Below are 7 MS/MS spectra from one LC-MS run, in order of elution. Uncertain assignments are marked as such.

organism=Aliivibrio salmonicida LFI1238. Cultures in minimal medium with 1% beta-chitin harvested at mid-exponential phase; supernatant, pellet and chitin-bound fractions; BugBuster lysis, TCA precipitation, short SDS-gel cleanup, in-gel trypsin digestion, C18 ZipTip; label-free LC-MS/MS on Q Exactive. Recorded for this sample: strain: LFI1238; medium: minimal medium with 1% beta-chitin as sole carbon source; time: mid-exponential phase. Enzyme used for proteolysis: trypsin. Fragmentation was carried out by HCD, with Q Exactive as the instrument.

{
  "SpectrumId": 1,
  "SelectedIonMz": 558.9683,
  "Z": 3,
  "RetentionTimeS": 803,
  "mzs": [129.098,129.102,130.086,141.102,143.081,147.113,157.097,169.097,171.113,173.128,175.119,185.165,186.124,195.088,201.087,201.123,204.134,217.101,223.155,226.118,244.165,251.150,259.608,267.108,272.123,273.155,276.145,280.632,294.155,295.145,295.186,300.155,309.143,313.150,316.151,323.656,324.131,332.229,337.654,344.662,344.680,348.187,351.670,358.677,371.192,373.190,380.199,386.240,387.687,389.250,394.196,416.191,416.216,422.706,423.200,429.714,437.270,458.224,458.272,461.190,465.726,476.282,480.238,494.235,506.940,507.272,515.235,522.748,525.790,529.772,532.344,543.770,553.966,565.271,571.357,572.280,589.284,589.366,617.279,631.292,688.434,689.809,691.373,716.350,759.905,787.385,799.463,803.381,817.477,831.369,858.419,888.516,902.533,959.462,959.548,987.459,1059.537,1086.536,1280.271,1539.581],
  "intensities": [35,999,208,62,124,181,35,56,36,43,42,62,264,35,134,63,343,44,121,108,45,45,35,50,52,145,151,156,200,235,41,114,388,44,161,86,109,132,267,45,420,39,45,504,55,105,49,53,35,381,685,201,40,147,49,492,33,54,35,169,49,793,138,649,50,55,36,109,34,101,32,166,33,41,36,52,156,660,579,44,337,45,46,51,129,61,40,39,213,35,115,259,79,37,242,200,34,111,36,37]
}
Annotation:
| m/z | ion |
|---|---|
| 147.113 | y(1) |
| 332.229 | y(2) |
| 389.250 | y(3) |
| 476.282 | y(4) |
| 589.366 | y(5) |
| 295.186 | y(5)^2+ |
| 688.434 | y(6) |
| 817.477 | y(7) |
| 888.516 | y(8) |
| 959.548 | y(9) |
| 691.373 | y(13)^2+ |
| 759.905 | y(14)^2+ |
| 506.940 | y(14)^3+ |
| 157.097 | b(2) |
| 294.155 | b(3) |
| 423.200 | b(4) |
| 617.279 | b(6) |
| 309.143 | b(6)^2+ |
| 716.350 | b(7) |
| 358.677 | b(7)^2+ |
| 787.385 | b(8) |
| 394.196 | b(8)^2+ |
| 858.419 | b(9) |
| 429.714 | b(9)^2+ |
| 987.459 | b(10) |
| 494.235 | b(10)^2+ |
| 1086.536 | b(11) |
| 543.770 | b(11)^2+ |
| 130.086 | y(1)-NH3 |
| 458.272 | y(4)-H2O |
| 571.357 | y(5)-H2O |
| 799.463 | y(7)-H2O |
| 276.145 | b(3)-H2O |
| 129.102 | a(2) |
| 589.284 | a(6) |
| 959.462 | a(10) |
| 143.081 | int AA |
| 171.113 | int VA |
| 173.128 | int IS-CO |
| 195.088 | int GH |
| 201.087 | int AE |
| 201.123 | int IS |
| 267.108 | int HE |
| 272.123 | int AAE |
| 300.155 | int AEV |
| 324.131 | int HEG |
| 371.192 | int VAAE |
| 461.190 | int HEGH |
| 507.272 | y(14)^3+ M+1 |
Assignment: GVHEGHVAAEVISGK[Carbamidomethyl]K
Posterior probability: 75%

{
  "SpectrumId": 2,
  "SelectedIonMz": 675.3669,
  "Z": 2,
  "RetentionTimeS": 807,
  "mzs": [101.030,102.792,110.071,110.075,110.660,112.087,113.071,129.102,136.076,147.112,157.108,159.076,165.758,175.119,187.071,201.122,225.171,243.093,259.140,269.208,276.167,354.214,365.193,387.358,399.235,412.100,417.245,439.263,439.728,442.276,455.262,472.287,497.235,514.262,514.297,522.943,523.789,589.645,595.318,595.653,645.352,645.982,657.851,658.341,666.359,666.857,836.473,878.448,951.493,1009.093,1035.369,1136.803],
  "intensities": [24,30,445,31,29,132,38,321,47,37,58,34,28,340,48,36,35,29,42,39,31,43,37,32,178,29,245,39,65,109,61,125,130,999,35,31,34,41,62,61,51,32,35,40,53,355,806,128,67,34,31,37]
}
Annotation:
| m/z | ion |
|---|---|
| 175.119 | y(1) |
| 276.167 | y(2) |
| 472.287 | y(4) |
| 836.473 | y(8) |
| 951.493 | y(9) |
| 399.235 | b(3) |
| 514.262 | b(4) |
| 878.448 | b(8) |
| 439.728 | b(8)^2+ |
| 157.108 | y(1)-H2O |
| 259.140 | y(2)-NH3 |
| 455.262 | y(4)-NH3 |
| 497.235 | b(4)-NH3 |
| 666.359 | parent-H2O^2+ |
| 666.857 | parent-NH3^2+ |
| 201.122 | int VT |
| 365.193 | int GGLH |
| 110.071 | H immonium |
| 112.087 | R-NH3 immonium |
Assignment: RIEN[Deamidated]GGLHPVTR
Posterior probability: 75%

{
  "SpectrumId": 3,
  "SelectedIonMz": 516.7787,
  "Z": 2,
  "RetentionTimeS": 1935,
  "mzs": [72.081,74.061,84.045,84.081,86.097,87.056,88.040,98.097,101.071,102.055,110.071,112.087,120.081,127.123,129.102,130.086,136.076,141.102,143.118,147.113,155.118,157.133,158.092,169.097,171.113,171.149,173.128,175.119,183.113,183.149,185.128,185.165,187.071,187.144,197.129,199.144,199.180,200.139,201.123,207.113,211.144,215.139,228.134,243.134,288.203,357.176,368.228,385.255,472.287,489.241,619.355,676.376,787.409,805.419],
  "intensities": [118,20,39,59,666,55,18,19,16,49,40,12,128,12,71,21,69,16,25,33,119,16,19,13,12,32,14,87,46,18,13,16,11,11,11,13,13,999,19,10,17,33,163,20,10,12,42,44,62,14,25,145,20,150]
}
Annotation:
| m/z | ion |
|---|---|
| 175.119 | y(1) |
| 288.203 | y(2) |
| 385.255 | y(3) |
| 472.287 | y(4) |
| 619.355 | y(5) |
| 676.376 | y(6) |
| 805.419 | y(7) |
| 228.134 | b(2) |
| 357.176 | b(3) |
| 158.092 | y(1)-NH3 |
| 368.228 | y(3)-NH3 |
| 787.409 | y(7)-H2O |
| 87.056 | a(1) |
| 200.139 | a(2) |
| 183.149 | int PL-CO |
| 187.071 | int EG |
| 211.144 | int PL |
| 215.139 | int LE-CO |
| 243.134 | int LE |
| 84.045 | E-H2O immonium |
| 86.097 | L/I immonium |
| 102.055 | E immonium |
| 112.087 | R-NH3 immonium |
| 120.081 | F immonium |
Assignment: [Carbamidomethyl]-GLEGFSPLR
Posterior probability: 70%

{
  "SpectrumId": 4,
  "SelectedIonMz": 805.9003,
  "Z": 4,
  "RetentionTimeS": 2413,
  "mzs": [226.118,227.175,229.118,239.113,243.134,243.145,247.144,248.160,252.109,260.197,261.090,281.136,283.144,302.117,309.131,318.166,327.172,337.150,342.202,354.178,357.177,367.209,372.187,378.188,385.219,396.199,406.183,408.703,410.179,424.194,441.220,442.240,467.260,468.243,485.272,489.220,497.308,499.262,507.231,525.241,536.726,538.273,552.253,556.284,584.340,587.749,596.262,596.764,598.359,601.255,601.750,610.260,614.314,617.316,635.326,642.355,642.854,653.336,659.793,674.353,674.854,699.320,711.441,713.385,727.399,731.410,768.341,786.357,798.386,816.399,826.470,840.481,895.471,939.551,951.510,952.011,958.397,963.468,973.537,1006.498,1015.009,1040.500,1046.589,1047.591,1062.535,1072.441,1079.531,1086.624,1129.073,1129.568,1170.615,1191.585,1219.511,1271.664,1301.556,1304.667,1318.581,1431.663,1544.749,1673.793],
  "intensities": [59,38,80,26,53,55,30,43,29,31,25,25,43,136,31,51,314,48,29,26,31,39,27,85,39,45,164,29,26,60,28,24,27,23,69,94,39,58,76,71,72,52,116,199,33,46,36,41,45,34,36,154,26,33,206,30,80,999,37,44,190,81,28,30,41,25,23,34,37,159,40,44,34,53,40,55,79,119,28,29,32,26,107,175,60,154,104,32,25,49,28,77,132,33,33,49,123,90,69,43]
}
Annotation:
| m/z | ion |
|---|---|
| 248.160 | y(2) |
| 385.219 | y(3) |
| 442.240 | y(4) |
| 499.262 | y(5) |
| 556.284 | y(6) |
| 653.336 | y(7) |
| 327.172 | y(7)^2+ |
| 816.399 | y(8) |
| 408.703 | y(8)^2+ |
| 963.468 | y(9) |
| 1062.535 | y(10) |
| 1191.585 | y(11) |
| 1304.667 | y(12) |
| 951.510 | y(17)^2+ |
| 424.194 | b(4) |
| 552.253 | b(5) |
| 699.320 | b(6) |
| 786.357 | b(7) |
| 958.397 | b(9) |
| 1072.441 | b(10) |
| 536.726 | b(10)^2+ |
| 1219.511 | b(11) |
| 610.260 | b(11)^2+ |
| 1318.581 | b(12) |
| 659.793 | b(12)^2+ |
| 1431.663 | b(13) |
| 1544.749 | b(14) |
| 1673.793 | b(15) |
| 1015.009 | b(18)^2+ |
| 1079.531 | b(19)^2+ |
| 1129.073 | b(20)^2+ |
| 367.209 | y(3)-H2O |
| 538.273 | y(6)-H2O |
| 635.326 | y(7)-H2O |
| 318.166 | y(7)-H2O^2+ |
| 798.386 | y(8)-H2O |
| 406.183 | b(4)-H2O |
| 768.341 | b(7)-H2O |
| 601.255 | b(11)-H2O^2+ |
| 601.750 | b(11)-NH3^2+ |
| 1301.556 | b(12)-NH3 |
| 1006.498 | b(18)-NH3^2+ |
| 396.199 | a(4) |
| 227.175 | int LL |
| 229.118 | int EV |
| 239.113 | int HT |
| 243.134 | int LE |
| 243.145 | int NK |
| 247.144 | int FV |
| 252.109 | int NH |
| 309.131 | int GGGH |
| 342.202 | int IEV |
| 354.178 | int ENK-H2O |
| 357.177 | int LEN |
| 372.187 | int ENK |
| 485.272 | int LENK |
| 507.231 | int PGGGHT |
| 952.011 | y(17)^2+ M+1 |
| 1129.568 | b(20)^2+ M+1 |
Assignment: ATNHQFSGDNFVLLENKIEVFYPGGGHTK as its M+1 isotope
Posterior probability: 98%
Mods: none; Monoisotopic mass: 3218.5785 Da

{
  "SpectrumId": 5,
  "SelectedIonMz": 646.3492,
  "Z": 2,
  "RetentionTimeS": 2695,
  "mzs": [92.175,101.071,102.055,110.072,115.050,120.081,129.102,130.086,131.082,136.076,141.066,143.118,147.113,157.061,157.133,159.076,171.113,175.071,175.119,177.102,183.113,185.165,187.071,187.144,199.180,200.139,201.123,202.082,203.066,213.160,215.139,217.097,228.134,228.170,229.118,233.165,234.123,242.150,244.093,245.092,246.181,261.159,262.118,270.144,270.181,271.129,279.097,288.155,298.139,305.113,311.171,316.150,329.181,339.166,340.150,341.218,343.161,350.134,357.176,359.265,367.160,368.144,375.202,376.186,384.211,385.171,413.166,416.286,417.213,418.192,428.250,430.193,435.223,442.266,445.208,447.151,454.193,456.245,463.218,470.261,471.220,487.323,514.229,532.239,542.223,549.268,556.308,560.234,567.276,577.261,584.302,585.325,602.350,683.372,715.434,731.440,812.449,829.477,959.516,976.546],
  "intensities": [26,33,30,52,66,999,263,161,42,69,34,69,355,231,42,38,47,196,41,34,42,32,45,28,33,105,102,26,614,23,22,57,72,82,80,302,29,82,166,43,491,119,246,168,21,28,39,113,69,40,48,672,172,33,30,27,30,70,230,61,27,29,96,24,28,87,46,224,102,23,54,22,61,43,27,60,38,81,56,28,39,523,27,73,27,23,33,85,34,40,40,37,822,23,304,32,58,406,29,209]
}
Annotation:
| m/z | ion |
|---|---|
| 147.113 | y(1) |
| 246.181 | y(2) |
| 359.265 | y(3) |
| 416.286 | y(4) |
| 487.323 | y(5) |
| 602.350 | y(6) |
| 715.434 | y(7) |
| 829.477 | y(8) |
| 976.546 | y(9) |
| 203.066 | b(2) |
| 316.150 | b(3) |
| 463.218 | b(4) |
| 577.261 | b(5) |
| 129.102 | y(1)-H2O |
| 130.086 | y(1)-NH3 |
| 228.170 | y(2)-H2O |
| 585.325 | y(6)-NH3 |
| 812.449 | y(8)-NH3 |
| 959.516 | y(9)-NH3 |
| 298.139 | b(3)-H2O |
| 445.208 | b(4)-H2O |
| 560.234 | b(5)-NH3 |
| 175.071 | a(2) |
| 288.155 | a(3) |
| 435.223 | a(4) |
| 549.268 | a(5) |
| 143.118 | int GI-CO |
| 159.076 | int N[Deamidated]A-CO |
| 171.113 | int GI |
| 185.165 | int IV-CO |
| 187.071 | int N[Deamidated]A |
| 200.139 | int NI-CO |
| 201.123 | int DL-CO |
| 213.160 | int IV |
| 228.134 | int NI |
| 229.118 | int DL |
| 233.165 | int LF-CO |
| 234.123 | int FN-CO |
| 242.150 | int AGI |
| 244.093 | int N[Deamidated]AG |
| 261.159 | int LF |
| 262.118 | int FN |
| 270.181 | int GIV |
| 341.218 | int AGIV |
| 343.161 | int NIN[Deamidated] |
| 357.176 | int IN[Deamidated]AG |
| 375.202 | int LFN |
| 376.186 | int DLF |
| 120.081 | F immonium |
Assignment: SDLFNIN[Deamidated]AGIVK
Posterior probability: 99%
Mods: deamidation on N7; Monoisotopic mass: 1290.6820 Da; Precursor mass error: +1.5 ppm

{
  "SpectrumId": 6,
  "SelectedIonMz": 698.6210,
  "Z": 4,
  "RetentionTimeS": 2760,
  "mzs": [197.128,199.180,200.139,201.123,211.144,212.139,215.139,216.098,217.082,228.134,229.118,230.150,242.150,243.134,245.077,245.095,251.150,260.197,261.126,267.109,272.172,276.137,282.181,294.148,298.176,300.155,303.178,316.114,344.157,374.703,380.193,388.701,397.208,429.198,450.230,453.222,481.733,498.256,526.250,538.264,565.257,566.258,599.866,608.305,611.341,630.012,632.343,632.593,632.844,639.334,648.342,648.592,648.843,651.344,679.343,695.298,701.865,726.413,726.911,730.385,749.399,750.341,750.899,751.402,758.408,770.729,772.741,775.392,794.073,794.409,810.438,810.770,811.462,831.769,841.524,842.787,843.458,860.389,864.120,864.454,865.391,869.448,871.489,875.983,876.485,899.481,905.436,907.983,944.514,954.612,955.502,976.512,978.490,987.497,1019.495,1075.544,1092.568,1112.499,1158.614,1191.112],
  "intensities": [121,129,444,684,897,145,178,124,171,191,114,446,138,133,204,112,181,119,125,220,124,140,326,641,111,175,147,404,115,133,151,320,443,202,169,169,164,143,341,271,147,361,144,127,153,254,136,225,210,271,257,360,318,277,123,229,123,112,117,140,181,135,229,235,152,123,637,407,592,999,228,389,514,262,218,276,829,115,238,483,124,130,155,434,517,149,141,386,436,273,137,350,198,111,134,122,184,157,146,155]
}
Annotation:
| m/z | ion |
|---|---|
| 294.148 | y(2) |
| 608.305 | y(5) |
| 1019.495 | y(8) |
| 701.865 | y(11)^2+ |
| 758.408 | y(12)^2+ |
| 843.458 | y(14)^2+ |
| 907.983 | y(15)^2+ |
| 651.344 | y(16)^3+ |
| 794.073 | y(20)^3+ |
| 831.769 | y(21)^3+ |
| 864.120 | y(22)^3+ |
| 648.342 | y(22)^4+ |
| 201.123 | b(2) |
| 298.176 | b(3) |
| 976.512 | b(9) |
| 230.150 | y(2)-CH4SO |
| 276.137 | y(2)-H2O |
| 730.385 | y(6)-CH4SO |
| 955.502 | y(8)-CH4SO |
| 726.413 | y(12)-CH4SO^2+ |
| 749.399 | y(12)-H2O^2+ |
| 811.462 | y(14)-CH4SO^2+ |
| 875.983 | y(15)-CH4SO^2+ |
| 282.181 | int PIA |
| 300.155 | int IAD |
| 316.114 | int ADE |
| 380.193 | int ELH |
| 397.208 | int PIAD |
| 429.198 | int IADE |
| 526.250 | int PIADE |
| 639.334 | int PIADEL |
| 648.592 | y(22)^4+ M+1 |
| 648.843 | y(22)^4+ M+2 |
| 726.911 | y(12)-CH4SO^2+ M+1 |
| 794.409 | y(20)^3+ M+1 |
| 864.454 | y(22)^3+ M+1 |
| 876.485 | y(15)-CH4SO^2+ M+1 |
Assignment: SLPIADELHEGLLQVRPQWNSLM[Oxidation]K as its M+1 isotope
Posterior probability: 90%
Mods: oxidation on M23; Monoisotopic mass: 2789.4534 Da

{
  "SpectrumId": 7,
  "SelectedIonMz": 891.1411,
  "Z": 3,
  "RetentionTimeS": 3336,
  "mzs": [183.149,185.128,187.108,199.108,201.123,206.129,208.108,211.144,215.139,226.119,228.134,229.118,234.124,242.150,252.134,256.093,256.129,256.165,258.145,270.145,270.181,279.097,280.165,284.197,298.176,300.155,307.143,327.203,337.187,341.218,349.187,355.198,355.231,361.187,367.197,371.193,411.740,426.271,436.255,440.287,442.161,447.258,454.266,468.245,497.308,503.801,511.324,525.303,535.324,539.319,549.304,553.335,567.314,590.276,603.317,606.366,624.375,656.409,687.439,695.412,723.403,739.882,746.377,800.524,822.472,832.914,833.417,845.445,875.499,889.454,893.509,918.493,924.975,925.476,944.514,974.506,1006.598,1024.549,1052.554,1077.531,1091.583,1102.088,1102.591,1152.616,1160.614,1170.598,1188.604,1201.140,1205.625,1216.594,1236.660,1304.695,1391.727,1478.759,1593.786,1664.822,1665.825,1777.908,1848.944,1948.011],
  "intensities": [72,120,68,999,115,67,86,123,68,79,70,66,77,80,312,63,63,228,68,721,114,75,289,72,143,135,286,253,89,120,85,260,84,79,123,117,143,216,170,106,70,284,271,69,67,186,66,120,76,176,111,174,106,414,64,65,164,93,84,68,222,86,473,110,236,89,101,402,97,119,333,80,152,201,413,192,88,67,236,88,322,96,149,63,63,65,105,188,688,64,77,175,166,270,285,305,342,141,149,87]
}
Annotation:
| m/z | ion |
|---|---|
| 307.143 | y(2) |
| 590.276 | y(4) |
| 746.377 | y(5) |
| 845.445 | y(6) |
| 944.514 | y(7) |
| 1091.583 | y(8) |
| 1205.625 | y(9) |
| 603.317 | y(9)^2+ |
| 1304.695 | y(10) |
| 1391.727 | y(11) |
| 1478.759 | y(12) |
| 739.882 | y(12)^2+ |
| 1593.786 | y(13) |
| 1664.822 | y(14) |
| 832.914 | y(14)^2+ |
| 1777.908 | y(15) |
| 889.454 | y(15)^2+ |
| 1848.944 | y(16) |
| 924.975 | y(16)^2+ |
| 1948.011 | y(17) |
| 974.506 | y(17)^2+ |
| 1052.554 | y(19)^2+ |
| 1102.088 | y(20)^2+ |
| 1152.616 | y(21)^2+ |
| 1201.140 | y(22)^2+ |
| 1236.660 | y(23)^2+ |
| 199.108 | b(2) |
| 270.145 | b(3) |
| 367.197 | b(4) |
| 468.245 | b(5) |
| 567.314 | b(6) |
| 723.403 | b(8) |
| 822.472 | b(9) |
| 893.509 | b(10) |
| 1006.598 | b(11) |
| 1188.604 | y(9)-NH3 |
| 252.134 | b(3)-H2O |
| 349.187 | b(4)-H2O |
| 549.304 | b(6)-H2O |
| 875.499 | b(10)-H2O |
| 242.150 | a(3) |
| 539.319 | a(6) |
| 695.412 | a(8) |
| 185.128 | int AL |
| 187.108 | int SV |
| 201.123 | int TV |
| 256.165 | int VGV |
| 258.145 | int TVG |
| 270.181 | int VVA |
| 280.165 | int PTV-H2O |
| 284.197 | int VAL |
| 298.176 | int PTV |
| 300.155 | int LAD |
| 327.203 | int GVVA |
| 355.198 | int PTVG |
| 361.187 | int VNF |
| 371.193 | int ALAD |
| 454.266 | int PTVGV |
| 553.335 | int PTVGVV |
| 833.417 | y(14)^2+ M+1 |
| 925.476 | y(16)^2+ M+1 |
| 1102.591 | y(20)^2+ M+1 |
| 1665.825 | y(14) M+1 |
Assignment: TPAPTVGVVALADSSVNFVVRPWC[Carbamidomethyl]K as its M+1 isotope
Posterior probability: 99%
Mods: carbamidomethylation on C24; Monoisotopic mass: 2669.3999 Da